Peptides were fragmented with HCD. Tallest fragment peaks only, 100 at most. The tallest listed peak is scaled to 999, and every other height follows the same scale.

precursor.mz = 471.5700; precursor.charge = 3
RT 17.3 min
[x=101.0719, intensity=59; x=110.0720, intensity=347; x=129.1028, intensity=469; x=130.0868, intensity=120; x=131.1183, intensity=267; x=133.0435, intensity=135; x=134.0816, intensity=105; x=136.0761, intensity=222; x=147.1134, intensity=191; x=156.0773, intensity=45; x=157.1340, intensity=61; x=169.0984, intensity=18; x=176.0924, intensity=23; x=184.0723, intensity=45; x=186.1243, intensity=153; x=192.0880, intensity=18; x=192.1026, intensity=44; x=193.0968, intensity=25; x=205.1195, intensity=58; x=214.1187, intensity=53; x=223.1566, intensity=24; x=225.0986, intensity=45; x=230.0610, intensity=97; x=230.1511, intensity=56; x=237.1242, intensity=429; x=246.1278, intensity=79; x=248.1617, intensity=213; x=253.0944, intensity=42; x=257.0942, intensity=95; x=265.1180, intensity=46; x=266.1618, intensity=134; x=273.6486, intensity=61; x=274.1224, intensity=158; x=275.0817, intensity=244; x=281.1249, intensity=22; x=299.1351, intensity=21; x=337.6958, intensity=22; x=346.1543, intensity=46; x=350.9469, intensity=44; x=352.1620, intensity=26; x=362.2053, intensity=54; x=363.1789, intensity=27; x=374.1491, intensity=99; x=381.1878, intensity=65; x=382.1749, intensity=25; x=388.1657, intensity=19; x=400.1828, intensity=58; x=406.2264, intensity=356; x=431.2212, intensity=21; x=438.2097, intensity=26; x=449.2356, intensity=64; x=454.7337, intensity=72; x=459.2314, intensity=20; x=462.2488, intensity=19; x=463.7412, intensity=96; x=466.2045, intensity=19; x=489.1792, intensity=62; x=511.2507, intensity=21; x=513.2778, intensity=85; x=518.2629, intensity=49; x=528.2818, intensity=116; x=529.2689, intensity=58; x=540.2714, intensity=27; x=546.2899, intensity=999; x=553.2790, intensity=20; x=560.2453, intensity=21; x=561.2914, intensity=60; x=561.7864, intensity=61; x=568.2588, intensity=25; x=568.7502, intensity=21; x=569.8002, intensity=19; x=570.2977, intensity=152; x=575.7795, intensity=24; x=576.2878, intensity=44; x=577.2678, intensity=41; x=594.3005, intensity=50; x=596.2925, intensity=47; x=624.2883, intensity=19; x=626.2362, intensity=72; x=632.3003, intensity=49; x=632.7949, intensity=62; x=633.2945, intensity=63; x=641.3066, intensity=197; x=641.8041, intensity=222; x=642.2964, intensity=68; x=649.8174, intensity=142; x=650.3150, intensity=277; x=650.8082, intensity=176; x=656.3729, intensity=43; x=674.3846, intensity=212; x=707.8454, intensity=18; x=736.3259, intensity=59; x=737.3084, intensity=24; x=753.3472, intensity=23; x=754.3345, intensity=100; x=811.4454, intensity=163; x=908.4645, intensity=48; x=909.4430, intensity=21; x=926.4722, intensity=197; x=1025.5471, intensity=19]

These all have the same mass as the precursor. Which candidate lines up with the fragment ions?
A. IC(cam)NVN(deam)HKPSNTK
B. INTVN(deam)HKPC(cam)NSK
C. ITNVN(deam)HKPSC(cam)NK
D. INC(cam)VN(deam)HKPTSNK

A - IC(cam)NVN(deam)HKPSNTK. b and y ions with a match: 18 for A, 2 for B, 2 for C and 14 for D.

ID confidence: near certain
Peak identities:
147.11,y1
248.16,y2
362.21,y3
449.24,y4
546.29,y5
273.65,y5^2
674.38,y6
337.70,y6^2
811.45,y7
406.23,y7^2
926.47,y8
463.74,y8^2
1025.55,y9
513.28,y9^2
570.30,y10^2
650.32,y11^2
274.12,b2
388.17,b3
129.10,y1-18
130.09,y1-17
230.15,y2-18
431.22,y4-18
528.28,y5-18
529.27,y5-17
656.37,y6-18
908.46,y8-18
909.44,y8-17
454.73,y8-18^2
561.29,y10-18^2
561.79,y10-17^2
641.31,y11-18^2
641.80,y11-17^2
246.13,a2
186.12,NV-28 internal
214.12,NV internal
225.10,N(deam)H-28 internal
253.09,N(deam)H internal
266.16,HK internal
275.08,C(cam)N internal
281.12,PSN-18 internal
299.14,PSN internal
352.16,VN(deam)H internal
374.15,C(cam)NV internal
381.19,N(deam)HK internal
400.18,PSNT internal
466.20,NVN(deam)H internal
489.18,C(cam)NVN(deam) internal
110.07,imm H
133.04,imm C(cam)